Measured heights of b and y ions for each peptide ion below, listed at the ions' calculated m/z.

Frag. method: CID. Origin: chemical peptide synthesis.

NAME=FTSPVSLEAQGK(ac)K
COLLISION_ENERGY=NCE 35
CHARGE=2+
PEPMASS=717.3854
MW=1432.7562
ProductMz	rel_int	Annotation
249.123	4	b_2
317.218	3	y_2
336.155	1	b_3
374.240	17	y_3
433.208	1	b_4
501.285	2	y_9++
502.298	10	y_4
532.277	10	b_5
549.811	85	y_10++
573.336	28	y_5
593.327	100	y_11++
619.309	4	b_6
644.333	5	b_12++
702.378	43	y_6
732.393	4	b_7
815.462	22	y_7
861.435	7	b_8
902.494	73	y_8
932.472	5	b_9
1001.563	8	y_9
1060.531	10	b_10
1098.615	69	y_10
1117.552	2	b_11
1185.647	34	y_11
1286.695	1	y_12
1287.658	15	b_12

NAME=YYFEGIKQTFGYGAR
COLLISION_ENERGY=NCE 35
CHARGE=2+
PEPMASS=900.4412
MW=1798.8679
ProductMz	rel_int	Annotation
303.178	2	y_3
327.134	14	b_2
466.241	7	y_4
474.202	12	b_3
514.270	3	y_9++
523.262	27	y_5
565.779	8	b_9++
570.812	2	y_10++
599.322	17	y_11++
603.245	7	b_4
660.266	14	b_5
663.844	12	y_12++
670.331	24	y_6
737.378	80	y_13++
749.356	3	b_12++
771.378	56	y_7
773.350	15	b_6
813.385	3	b_14++
818.910	19	y_14++
1027.532	100	y_9
1029.504	17	b_8
1130.552	10	b_9
1140.616	14	y_10
1197.637	54	y_11
1277.620	8	b_10
1326.680	71	y_12
1334.642	3	b_11
1473.749	8	y_13
1497.705	3	b_12
1625.763	3	b_14

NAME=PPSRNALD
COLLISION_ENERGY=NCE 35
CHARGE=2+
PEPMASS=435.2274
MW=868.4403
ProductMz	rel_int	Annotation
134.045	2	y_1
195.113	2	b_2
247.129	3	y_2
276.648	5	b_5++
312.167	18	b_6++
318.166	2	y_3
368.709	82	b_7++
386.701	100	y_7++
552.289	4	b_5
588.310	2	y_5
623.326	9	b_6
675.342	17	y_6
736.410	8	b_7
772.395	79	y_7

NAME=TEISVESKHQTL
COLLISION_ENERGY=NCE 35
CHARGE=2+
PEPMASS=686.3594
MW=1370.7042
ProductMz	rel_int	Annotation
231.098	32	b_2
233.150	2	y_2
344.182	16	b_3
361.208	6	y_3
431.214	9	b_4
471.256	4	y_8++
498.267	24	y_4
506.259	18	b_9++
514.772	51	y_9++
530.282	3	b_5
570.288	87	b_10++
571.314	100	y_10++
620.812	61	b_11++
626.362	14	y_5
635.836	5	y_11++
659.325	13	b_6
713.394	44	y_6
746.357	2	b_7
842.437	60	y_7
874.452	4	b_8
941.505	24	y_8
1011.511	11	b_9
1028.537	48	y_9
1139.569	6	b_10
1141.621	11	y_10

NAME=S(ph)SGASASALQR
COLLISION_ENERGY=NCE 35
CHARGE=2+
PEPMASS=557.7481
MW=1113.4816
ProductMz	rel_int	Annotation
175.119	14	y_1
255.038	9	b_2
303.178	40	y_2
312.059	6	b_3
366.704	4	y_7++
383.096	35	b_4
402.222	2	y_8++
416.262	39	y_3
430.733	4	y_9++
470.128	16	b_5
474.249	2	y_10++
487.299	50	y_4
541.165	14	b_6
574.331	100	y_5
628.197	5	b_7
645.368	63	y_6
699.234	3	b_8
732.400	100	y_7
803.437	7	y_8
812.319	9	b_9
860.458	13	y_9
940.377	8	b_10

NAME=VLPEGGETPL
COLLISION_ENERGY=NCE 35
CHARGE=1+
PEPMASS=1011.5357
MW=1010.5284
ProductMz	rel_int	Annotation
439.255	1	b_4
553.298	17	b_6
573.288	6	y_6
682.341	21	b_7
783.388	100	b_8
799.383	99	y_8
880.441	3	b_9
912.467	2	y_9

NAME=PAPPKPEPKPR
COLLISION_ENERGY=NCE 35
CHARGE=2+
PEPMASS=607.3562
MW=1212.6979
ProductMz	rel_int	Annotation
426.259	2	y_7++
497.319	5	y_4
523.311	100	y_9++
558.830	3	y_10++
717.393	3	b_7
723.415	4	y_6
948.562	2	y_8

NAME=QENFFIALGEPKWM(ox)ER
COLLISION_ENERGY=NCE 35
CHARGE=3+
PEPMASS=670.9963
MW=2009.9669
ProductMz	rel_int	Annotation
431.716	14	y_6++
496.237	5	y_7++
524.748	19	y_8++
581.290	19	y_9++
616.808	63	y_10++
637.276	2	y_4
666.288	5	b_5
746.884	100	y_12++
820.419	16	y_13++
862.424	7	y_6
877.440	35	y_14++
941.961	2	y_15++

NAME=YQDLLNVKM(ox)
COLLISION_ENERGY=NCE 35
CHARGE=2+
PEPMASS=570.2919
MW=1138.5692
ProductMz	rel_int	Annotation
166.053	5	y_1
292.129	40	b_2
294.148	29	y_2
393.217	13	y_3
407.156	19	b_3
487.769	2	b_8++
488.760	8	y_8++
507.260	32	y_4
520.240	15	b_4
620.344	34	y_5
633.324	12	b_5
733.428	18	y_6
747.367	5	b_6
846.436	21	b_7
848.455	100	y_7
974.531	13	b_8
976.513	2	y_8

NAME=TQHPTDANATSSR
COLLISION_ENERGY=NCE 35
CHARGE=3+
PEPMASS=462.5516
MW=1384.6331
ProductMz	rel_int	Annotation
175.119	3	y_1
225.619	4	y_4++
230.114	4	b_2
261.138	2	y_5++
262.151	4	y_2
283.140	1	b_5++
318.159	4	y_6++
340.654	2	b_6++
349.183	26	y_3
353.678	2	y_7++
367.172	13	b_3
376.172	10	b_7++
411.191	3	y_8++
433.194	30	b_8++
450.231	100	y_4
468.712	2	b_9++
510.241	19	y_10++
519.236	11	b_10++
521.268	16	y_5
562.752	2	b_11++
565.273	4	b_5
578.771	6	y_11++
606.268	3	b_12++
635.311	6	y_6
642.800	1	y_12++
680.300	3	b_6
751.337	5	b_7
865.380	2	b_8

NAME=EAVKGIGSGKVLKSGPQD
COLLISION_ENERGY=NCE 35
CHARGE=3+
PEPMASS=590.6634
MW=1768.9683
ProductMz	rel_int	Annotation
201.087	11	b_2
262.103	1	y_2
299.682	2	b_6++
300.155	5	b_3
359.156	10	y_3
371.708	2	b_8++
372.698	1	y_7++
400.219	2	b_9++
416.178	5	y_4
422.232	7	y_8++
428.250	3	b_4
464.267	6	b_10++
485.272	9	b_5
486.280	6	y_9++
503.210	15	y_5
513.801	23	b_11++
514.790	17	y_10++
558.306	13	y_11++
570.343	26	b_12++
598.356	11	b_6
631.305	30	y_6
634.390	8	b_13++
643.359	8	y_13++
655.377	6	b_7
671.870	64	y_14++
677.906	6	b_14++
706.417	13	b_15++
735.917	62	y_15++
742.409	9	b_8
744.389	100	y_7
754.943	15	b_16++
785.452	46	y_16++
799.431	8	b_9
818.973	5	b_17++
820.970	3	y_17++
843.457	56	y_8
927.526	13	b_10
971.552	1	y_9
1028.573	1	y_10
1139.678	1	b_12

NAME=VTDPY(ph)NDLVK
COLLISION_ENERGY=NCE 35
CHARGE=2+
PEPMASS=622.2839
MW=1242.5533
ProductMz	rel_int	Annotation
201.123	5	b_2
246.181	2	y_2
316.150	8	b_3
359.265	2	y_3
464.712	96	y_7++
522.226	100	y_8++
572.750	23	y_9++
588.335	1	y_5
831.365	2	y_6
885.303	2	b_7
928.418	65	y_7
998.387	3	b_8
1043.444	43	y_8
1097.455	6	b_9
1144.492	1	y_9

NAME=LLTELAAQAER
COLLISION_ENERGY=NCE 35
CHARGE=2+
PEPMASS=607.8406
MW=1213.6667
ProductMz	rel_int	Annotation
175.119	3	y_1
227.175	17	b_2
304.162	33	y_2
328.223	7	b_3
375.199	43	y_3
444.233	3	y_8++
457.266	20	b_4
494.757	33	y_9++
503.257	47	y_4
551.299	23	y_10++
570.350	43	b_5
574.294	97	y_5
641.387	43	b_6
645.331	100	y_6
712.424	23	b_7
758.416	43	y_7
840.483	23	b_8
887.458	20	y_8
911.520	27	b_9
988.506	63	y_9
1040.562	17	b_10